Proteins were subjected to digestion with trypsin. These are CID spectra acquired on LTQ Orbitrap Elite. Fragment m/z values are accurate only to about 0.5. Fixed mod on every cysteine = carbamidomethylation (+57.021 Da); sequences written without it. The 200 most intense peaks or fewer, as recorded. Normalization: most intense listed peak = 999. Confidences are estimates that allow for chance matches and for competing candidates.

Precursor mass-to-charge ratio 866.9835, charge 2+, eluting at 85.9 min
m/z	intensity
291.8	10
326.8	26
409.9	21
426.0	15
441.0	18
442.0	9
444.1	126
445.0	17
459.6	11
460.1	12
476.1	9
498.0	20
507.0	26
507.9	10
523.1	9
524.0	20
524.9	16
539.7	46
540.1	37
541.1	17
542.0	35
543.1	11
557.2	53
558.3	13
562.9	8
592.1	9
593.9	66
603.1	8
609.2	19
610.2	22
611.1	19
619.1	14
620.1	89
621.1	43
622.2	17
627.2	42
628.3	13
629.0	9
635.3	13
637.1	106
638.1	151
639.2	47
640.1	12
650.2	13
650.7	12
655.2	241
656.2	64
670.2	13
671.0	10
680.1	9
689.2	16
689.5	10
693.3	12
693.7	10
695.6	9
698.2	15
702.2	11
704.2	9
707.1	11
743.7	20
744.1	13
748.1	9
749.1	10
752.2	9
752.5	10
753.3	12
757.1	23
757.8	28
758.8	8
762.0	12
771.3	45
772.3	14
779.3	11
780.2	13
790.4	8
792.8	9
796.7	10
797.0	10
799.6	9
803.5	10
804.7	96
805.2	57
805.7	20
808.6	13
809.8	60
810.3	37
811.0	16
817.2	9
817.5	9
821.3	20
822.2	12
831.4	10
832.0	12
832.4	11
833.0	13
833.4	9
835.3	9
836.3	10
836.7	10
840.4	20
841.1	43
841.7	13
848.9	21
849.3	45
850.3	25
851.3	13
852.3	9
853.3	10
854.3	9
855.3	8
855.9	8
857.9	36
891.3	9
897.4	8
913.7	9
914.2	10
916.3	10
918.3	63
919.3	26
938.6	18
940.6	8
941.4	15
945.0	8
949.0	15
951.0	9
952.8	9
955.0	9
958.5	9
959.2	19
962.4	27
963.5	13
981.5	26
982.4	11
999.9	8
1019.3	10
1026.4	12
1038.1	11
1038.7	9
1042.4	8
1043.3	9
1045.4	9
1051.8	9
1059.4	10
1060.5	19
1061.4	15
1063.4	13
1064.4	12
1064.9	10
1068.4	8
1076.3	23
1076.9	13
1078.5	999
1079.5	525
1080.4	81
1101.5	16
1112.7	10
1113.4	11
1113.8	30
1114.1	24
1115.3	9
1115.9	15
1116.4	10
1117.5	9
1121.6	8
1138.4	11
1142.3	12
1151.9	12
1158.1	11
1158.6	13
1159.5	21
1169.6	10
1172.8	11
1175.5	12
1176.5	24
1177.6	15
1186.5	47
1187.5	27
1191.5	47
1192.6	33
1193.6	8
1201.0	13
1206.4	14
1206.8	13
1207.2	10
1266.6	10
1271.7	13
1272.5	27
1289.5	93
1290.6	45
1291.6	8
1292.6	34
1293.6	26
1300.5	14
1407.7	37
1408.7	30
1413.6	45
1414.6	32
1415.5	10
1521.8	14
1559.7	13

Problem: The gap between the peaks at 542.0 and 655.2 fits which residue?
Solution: Observed difference: 113.2. Matching residue: leucine or isoleucine (L/I). Residue mass: 113.1.

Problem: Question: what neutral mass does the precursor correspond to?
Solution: That works out to 1731.952 Da: (m/z − 1.00728) × 2.

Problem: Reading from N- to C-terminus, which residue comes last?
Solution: Arginine, symbol R.

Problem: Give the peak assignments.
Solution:
444.1	y4
557.2	y5 +I
771.3	y7 +TI
981.5	y9 +PL
1078.5	y10 +P
539.7	y10^2
1191.5	y11 +L
1292.6	y12 +T
1407.7	y13 +D
809.8	y15^2 +PN
542.0	b5
655.2	b6 +L
849.3	b8 +PP
962.4	b9 +L
1176.5	b11 +TI
1289.5	b12 +I
637.1	b6-H2O
638.1	b6-NH3
1159.5	b11-NH3
1272.5	b12-NH3
627.2	a6
857.9	precursor-H2O^2
445.0	y4 13C
543.1	b5 13C
558.3	y5 13C
639.2	b6-NH3 13C
656.2	b6 13C
772.3	y7 13C
850.3	b8 13C
982.4	y9 13C
1079.5	y10 13C
1177.6	b11 13C
1192.6	y11 13C
1290.6	b12 13C
1293.6	y12 13C
1408.7	y13 13C

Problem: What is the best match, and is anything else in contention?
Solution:
1. NPNDTLPPLTIIPTAR	almost certain